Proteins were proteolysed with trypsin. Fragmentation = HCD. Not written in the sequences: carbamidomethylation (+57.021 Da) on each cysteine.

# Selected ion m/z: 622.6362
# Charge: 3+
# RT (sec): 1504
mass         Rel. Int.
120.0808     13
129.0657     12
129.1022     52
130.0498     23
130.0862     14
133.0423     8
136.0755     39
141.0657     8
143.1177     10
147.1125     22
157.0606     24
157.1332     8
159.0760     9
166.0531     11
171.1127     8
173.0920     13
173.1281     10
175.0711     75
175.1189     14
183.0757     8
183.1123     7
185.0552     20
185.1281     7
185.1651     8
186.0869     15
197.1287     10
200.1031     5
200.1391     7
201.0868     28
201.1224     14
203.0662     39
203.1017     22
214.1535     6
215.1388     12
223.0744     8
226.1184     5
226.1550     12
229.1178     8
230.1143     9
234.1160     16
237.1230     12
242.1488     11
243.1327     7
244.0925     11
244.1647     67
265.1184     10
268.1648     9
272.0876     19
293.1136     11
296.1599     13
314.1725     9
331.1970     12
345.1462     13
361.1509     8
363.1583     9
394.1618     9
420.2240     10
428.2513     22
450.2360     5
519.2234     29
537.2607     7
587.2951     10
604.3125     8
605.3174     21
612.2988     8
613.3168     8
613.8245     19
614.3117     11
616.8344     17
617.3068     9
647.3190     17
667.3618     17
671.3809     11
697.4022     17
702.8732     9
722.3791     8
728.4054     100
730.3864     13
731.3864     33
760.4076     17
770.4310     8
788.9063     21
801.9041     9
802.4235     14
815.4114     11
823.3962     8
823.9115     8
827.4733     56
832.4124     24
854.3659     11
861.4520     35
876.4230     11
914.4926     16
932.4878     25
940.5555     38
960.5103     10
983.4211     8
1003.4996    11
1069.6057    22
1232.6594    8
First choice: DSSDGATYELVGSRPPSK
Confidence in the match: 98%
Modified residues: none | Calculated monoisotopic mass: 1864.8803 Da | Mass error: +3.5 ppm | Explained intensity: 44% | Backbone bonds with an ion: 14 of 17 | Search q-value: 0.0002 | Neutral mass: 1864.887 Da
Peak annotations:
129.1022  y1-H2O
130.0862  y1-NH3
136.0755  immonium Y
147.1125  y1
175.0711  a2
185.0552  b2-H2O
203.0662  b2
230.1143  int(GAT)
244.0925  int(DGA)
272.0876  b3-H2O
314.1725  y3-NH3
331.1970  y3
394.1618  int(TYE)
428.2513  y4
616.8344  y11²⁺
667.3618  y12²⁺
671.3809  y6
702.8732  y13²⁺
722.3791  y14-H2O²⁺
728.4054  y7
731.3864  y14²⁺
788.9063  y15²⁺
823.9115  y16-NH3²⁺
827.4733  y8
832.4124  y16²⁺
940.5555  y9
1069.6057  y10
1232.6594  y11